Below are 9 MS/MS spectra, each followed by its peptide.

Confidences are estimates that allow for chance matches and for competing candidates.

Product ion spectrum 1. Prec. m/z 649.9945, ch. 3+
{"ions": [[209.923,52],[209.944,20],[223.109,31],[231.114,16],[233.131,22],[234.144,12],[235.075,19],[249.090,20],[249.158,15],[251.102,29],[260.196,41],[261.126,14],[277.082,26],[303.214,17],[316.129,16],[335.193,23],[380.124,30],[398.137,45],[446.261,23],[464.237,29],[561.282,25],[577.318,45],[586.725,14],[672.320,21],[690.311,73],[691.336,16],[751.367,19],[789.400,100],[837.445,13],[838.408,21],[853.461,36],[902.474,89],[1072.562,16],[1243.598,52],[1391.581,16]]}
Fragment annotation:
234.144,y_2 +SK
335.193,y_3 +T
464.237,y_4 +E
577.318,y_5 +I
853.461,y_7 +YI
751.367,b_8
838.408,b_9 +S
Top candidate: VLHETGGGSEQYIIETSK - highly likely
Modified residues: none; Molecular formula: C84H134N22O31; Calculated monoisotopic mass: 1946.9585 Da; Precursor error: +1.6 ppm; Matched intensity: 17%; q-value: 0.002; Neutral mass: 1946.962 Da

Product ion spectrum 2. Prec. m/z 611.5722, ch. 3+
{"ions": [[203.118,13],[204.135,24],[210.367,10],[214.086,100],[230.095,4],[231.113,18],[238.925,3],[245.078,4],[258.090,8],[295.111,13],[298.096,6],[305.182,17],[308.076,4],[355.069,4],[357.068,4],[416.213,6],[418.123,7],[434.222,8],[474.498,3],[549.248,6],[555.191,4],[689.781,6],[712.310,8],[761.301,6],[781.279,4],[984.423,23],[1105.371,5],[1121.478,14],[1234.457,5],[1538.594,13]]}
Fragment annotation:
204.135,y_2 +GK
305.182,y_3 +T
434.222,y_4 +E
549.248,y_5 +D
712.310,y_6 +Y
984.423,y_9 +GSQ
1121.478,y_10 +H
689.781,y_12++ +PC[+57.0215]
1538.594,y_13 +C[+57.0215]
295.111,b_2 +FM[+15.9949]
416.213,y_4-H2O
231.113,b_2-CH4SO
230.095,int(C[+57.0215]P-CO)
258.090,int(C[+57.0215]P)
298.096,int(C[+57.0215]H)
418.123,int(C[+57.0215]PC[+57.0215])
Top candidate: FM[+15.9949]C[+57.0215]PC[+57.0215]HGSQYDETGK - almost certain
Modified residues: oxidation on M2, carbamidomethylation on C3 and carbamidomethylation on C5; Molecular formula: C75H109N21O27S3; Calculated monoisotopic mass: 1831.6964 Da; Precursor error: -0.9 ppm; Matched intensity: 51%; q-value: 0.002; Neutral mass: 1831.695 Da

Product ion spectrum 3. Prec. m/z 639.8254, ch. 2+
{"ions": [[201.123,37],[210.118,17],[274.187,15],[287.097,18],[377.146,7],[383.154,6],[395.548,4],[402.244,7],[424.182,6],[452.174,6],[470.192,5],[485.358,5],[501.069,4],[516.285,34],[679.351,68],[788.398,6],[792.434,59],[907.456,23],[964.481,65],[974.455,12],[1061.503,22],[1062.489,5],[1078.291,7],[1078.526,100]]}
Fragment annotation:
274.187,y_2 +VR
402.244,y_3 +Q
516.285,y_4 +N
679.351,y_5 +Y
792.434,y_6 +L
907.456,y_7 +D
964.481,y_8 +G
1078.526,y_9 +N
201.123,b_2 +SL
1061.503,y_9-NH3
470.192,b_5-NH3
287.097,int(NGD)
Top candidate: SLNGDLYNQVR - almost certain
Modified residues: none; Molecular formula: C54H87N17O19; Calculated monoisotopic mass: 1277.6364 Da; Precursor error: -0.1 ppm; Matched intensity: 84%; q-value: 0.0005; Neutral mass: 1277.636 Da

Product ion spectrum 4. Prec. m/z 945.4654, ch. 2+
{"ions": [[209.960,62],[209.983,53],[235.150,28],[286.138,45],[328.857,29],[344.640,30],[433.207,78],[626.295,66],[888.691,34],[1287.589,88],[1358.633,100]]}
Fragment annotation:
626.295,y_5
1287.589,y_12
1358.633,y_13 +A
286.138,b_3 +AVD
433.207,b_4 +F
Top candidate: AVDFVAGGTFAIDGHQER - highly likely
Modified residues: none; Molecular formula: C83H124N24O27; Calculated monoisotopic mass: 1888.9068 Da; Precursor error: +5.0 ppm; Matched intensity: 61%; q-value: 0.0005; Neutral mass: 1888.916 Da

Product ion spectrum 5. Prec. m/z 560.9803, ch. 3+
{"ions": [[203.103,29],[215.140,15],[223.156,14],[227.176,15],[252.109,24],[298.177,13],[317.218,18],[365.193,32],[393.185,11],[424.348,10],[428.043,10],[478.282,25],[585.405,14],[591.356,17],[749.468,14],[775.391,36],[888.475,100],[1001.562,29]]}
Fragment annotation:
775.391,y_7
888.475,y_8 +L
1001.562,y_9 +I
203.103,b_2 +TT
298.177,b_3-H2O
215.140,int(TL)
227.176,int(LL)
252.109,int(NH)
365.193,int(LNH)
Top candidate: TTLLNHILTNQEGVK - highly likely
Modified residues: none; Molecular formula: C73H125N21O24; Calculated monoisotopic mass: 1679.9206 Da; Precursor error: -0.9 ppm; Matched intensity: 69%; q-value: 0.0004; Neutral mass: 1679.919 Da

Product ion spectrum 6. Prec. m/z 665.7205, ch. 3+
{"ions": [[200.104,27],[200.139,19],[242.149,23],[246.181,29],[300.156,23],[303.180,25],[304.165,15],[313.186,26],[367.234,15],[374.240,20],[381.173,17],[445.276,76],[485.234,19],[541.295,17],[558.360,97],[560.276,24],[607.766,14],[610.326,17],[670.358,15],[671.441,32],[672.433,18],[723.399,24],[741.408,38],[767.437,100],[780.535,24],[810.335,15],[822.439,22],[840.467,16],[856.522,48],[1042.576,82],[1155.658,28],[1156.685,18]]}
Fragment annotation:
246.181,y_2 +VK
374.240,y_3 +Q
445.276,y_4 +A
558.360,y_5 +L
671.441,y_6 +I
856.522,y_8 +GQ
1042.576,y_10 +GE
1155.658,y_11 +L
242.149,b_3 +VAA
541.295,b_6 +GLE
741.408,b_8 +SL
840.467,b_9 +V
610.326,b_7-H2O
723.399,b_8-H2O
200.104,int(AQ)
300.156,int(GLE)
313.186,int(LAQ)
Top candidate: VAAGLESLVLGEGQILAQVK - almost certain
Modified residues: none; Molecular formula: C89H155N23O28; Calculated monoisotopic mass: 1994.1412 Da; Precursor error: -0.8 ppm; Matched intensity: 64%; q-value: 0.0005; Neutral mass: 1994.140 Da

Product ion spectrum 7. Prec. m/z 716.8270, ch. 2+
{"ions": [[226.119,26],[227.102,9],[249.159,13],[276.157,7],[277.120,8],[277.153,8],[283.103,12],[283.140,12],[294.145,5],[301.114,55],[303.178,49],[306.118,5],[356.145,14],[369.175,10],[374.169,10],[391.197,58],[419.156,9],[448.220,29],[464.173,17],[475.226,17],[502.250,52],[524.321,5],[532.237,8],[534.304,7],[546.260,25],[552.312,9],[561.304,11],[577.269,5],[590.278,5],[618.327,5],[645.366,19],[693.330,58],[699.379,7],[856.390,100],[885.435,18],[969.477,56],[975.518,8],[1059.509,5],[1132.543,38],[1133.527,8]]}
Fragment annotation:
303.178,y_3 +GAR
475.226,y_5 +GD
546.260,y_6 +A
693.330,y_7 +F
856.390,y_8 +Y
969.477,y_9 +L
1132.543,y_10 +Y
301.114,b_3 +DGQ
464.173,b_4 +Y
283.103,b_3-H2O
249.159,int(YL-CO)
277.153,int(YL)
Top candidate: DGQYLYFAGDGAR - almost certain
Modified residues: none; Molecular formula: C64H89N17O21; Calculated monoisotopic mass: 1431.6419 Da; Precursor error: -1.7 ppm; Matched intensity: 54%; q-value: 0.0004; Neutral mass: 1431.639 Da

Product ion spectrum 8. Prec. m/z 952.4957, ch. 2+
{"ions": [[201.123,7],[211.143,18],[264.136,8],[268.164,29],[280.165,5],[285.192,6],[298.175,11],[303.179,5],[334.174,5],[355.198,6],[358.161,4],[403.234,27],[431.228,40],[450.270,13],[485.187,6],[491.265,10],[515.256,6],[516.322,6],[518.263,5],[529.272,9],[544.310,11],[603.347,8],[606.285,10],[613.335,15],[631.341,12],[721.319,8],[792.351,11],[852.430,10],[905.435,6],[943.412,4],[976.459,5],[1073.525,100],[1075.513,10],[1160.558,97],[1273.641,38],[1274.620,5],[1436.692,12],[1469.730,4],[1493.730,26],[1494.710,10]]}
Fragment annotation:
491.265,y_4
606.285,y_5 +D
721.319,y_6 +D
792.351,y_7 +A
905.435,y_8 +L
976.459,y_9 +A
1073.525,y_10 +P
1160.558,y_11 +S
1273.641,y_12 +I
1436.692,y_13 +Y
1493.730,y_14 +G
852.430,y_16++ +PL
201.123,b_2 +SL
298.175,b_3 +P
631.341,b_6 +LGY
280.165,b_3-H2O
450.270,b_5-H2O
613.335,b_6-H2O
603.347,a_6
211.143,int(LP)
268.164,int(PLG)
334.174,int(LGY)
431.228,int(PLGY)
544.310,int(PLGYI)
Top candidate: SLPLGYISPALADDC[+57.0215]IAK - almost certain
Modified residues: carbamidomethylation on C15; Molecular formula: C85H138N20O27S; Calculated monoisotopic mass: 1902.9761 Da; Precursor error: +0.4 ppm; Matched intensity: 81%; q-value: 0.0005; Neutral mass: 1902.977 Da

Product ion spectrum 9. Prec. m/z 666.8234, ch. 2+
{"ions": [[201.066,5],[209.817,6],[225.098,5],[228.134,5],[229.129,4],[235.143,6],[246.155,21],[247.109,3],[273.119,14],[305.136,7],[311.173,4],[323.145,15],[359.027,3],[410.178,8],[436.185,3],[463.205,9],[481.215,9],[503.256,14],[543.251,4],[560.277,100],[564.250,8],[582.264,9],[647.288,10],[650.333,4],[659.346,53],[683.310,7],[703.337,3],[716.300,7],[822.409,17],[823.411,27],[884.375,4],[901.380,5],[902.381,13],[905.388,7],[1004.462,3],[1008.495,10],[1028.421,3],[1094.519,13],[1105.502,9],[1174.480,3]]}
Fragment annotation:
703.337,y_6
905.388,y_8 +SD
1004.462,y_9 +V
1105.502,y_10 +T
228.134,b_2 +VQ
311.173,b_3-H2O
1028.421,b_10-NH3
Top candidate: VQTVSDADDNIR - highly likely
Modified residues: none; Molecular formula: C53H89N17O23; Calculated monoisotopic mass: 1331.6317 Da; Precursor error: +0.4 ppm; Matched intensity: 7%; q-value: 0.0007; Neutral mass: 1331.632 Da

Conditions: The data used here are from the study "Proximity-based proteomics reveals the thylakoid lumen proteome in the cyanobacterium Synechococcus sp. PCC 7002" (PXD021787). The study covers Synechococcus sp. and Picosynechococcus sp. PCC 7002. Peptides were generated by digestion with trypsin. Instrument of acquisition: Q Exactive HF-X. Charge deconvolution was applied to those fragments whose charge was readable.